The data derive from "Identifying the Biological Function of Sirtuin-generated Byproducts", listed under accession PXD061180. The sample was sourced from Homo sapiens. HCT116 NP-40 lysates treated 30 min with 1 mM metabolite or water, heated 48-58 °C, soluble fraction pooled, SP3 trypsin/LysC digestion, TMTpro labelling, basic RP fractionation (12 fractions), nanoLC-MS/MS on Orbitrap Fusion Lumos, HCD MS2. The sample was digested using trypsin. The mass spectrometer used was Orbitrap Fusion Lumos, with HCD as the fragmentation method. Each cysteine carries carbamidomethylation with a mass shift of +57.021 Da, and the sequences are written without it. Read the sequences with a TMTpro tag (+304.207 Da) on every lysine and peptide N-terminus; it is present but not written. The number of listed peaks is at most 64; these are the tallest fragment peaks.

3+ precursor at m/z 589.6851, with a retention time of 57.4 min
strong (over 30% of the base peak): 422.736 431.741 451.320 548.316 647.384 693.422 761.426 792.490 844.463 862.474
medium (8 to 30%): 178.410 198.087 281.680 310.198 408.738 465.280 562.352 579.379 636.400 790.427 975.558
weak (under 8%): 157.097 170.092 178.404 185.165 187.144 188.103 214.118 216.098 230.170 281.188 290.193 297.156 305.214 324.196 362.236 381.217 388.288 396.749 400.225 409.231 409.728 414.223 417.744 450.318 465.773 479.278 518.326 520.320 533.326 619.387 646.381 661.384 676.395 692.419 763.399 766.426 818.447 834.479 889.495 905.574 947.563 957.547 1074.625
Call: GWVNTLVGGQK
P(correct): 99%
Not ruled out: nothing close
Theoretical neutral mass: 1766.0336 Da
Precursor error: -0.1 ppm
Intensity explained: 72%
Cleavages seen: 10 of 10
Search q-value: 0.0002
Source protein: Insulin-degrading enzyme (IDE, P14735)
Residues: 354-364
Taxon: Homo sapiens
Observed mass: 1766.033 Da
Identified fragments: 157.097 is internal-VG, 188.103 is internal-NT-CO, 198.087 is internal-NT-H2O, 214.118 is internal-VN, 216.098 is internal-NT, 281.680 is y2-NH3²⁺, 290.193 is y2²⁺, 305.214 is intact tag, 362.236 is b1, 396.749 is y5²⁺, 451.320 is y1, 520.320 is a2, 548.316 is b2, 562.352 is y2-NH3, 579.379 is y2, 619.387 is a3, 636.400 is y3, 647.384 is b3, 676.395 is y4-NH3, 693.422 is y4, 761.426 is b4, 792.490 is y5, 834.479 is a5, 844.463 is b5-H2O, 862.474 is b5, 905.574 is y6, 947.563 is a6, 957.547 is b6-H2O, 975.558 is b6, 1074.625 is b7